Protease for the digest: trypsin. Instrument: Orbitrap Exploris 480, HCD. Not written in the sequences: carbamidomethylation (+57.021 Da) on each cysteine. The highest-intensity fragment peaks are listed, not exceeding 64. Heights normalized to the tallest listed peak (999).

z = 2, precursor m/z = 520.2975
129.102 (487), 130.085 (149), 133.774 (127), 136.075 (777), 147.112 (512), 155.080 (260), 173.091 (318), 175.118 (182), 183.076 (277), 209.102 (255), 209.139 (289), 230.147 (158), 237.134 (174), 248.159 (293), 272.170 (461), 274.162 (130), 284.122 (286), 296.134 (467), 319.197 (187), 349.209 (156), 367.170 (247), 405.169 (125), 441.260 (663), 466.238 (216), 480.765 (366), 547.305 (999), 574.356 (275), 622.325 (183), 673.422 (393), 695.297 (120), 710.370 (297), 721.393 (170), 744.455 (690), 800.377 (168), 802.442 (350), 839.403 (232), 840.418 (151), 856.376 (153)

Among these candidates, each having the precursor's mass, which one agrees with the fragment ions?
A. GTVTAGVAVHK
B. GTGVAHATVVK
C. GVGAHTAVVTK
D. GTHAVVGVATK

GTHAVVGVATK, option D.

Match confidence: near certain, 99%
Marked peaks:
129.102	y1-H2O
130.085	y1-NH3
147.112	y1
155.080	int AT-H2O
173.091	int AT
209.102	int HA
230.147	y2-H2O
248.159	y2
296.134	b3
319.197	y3
367.170	b4
441.260	y9++
466.238	b5
547.305	b6-H2O
574.356	y6
622.325	b7
673.422	y7
721.393	b8
744.455	y8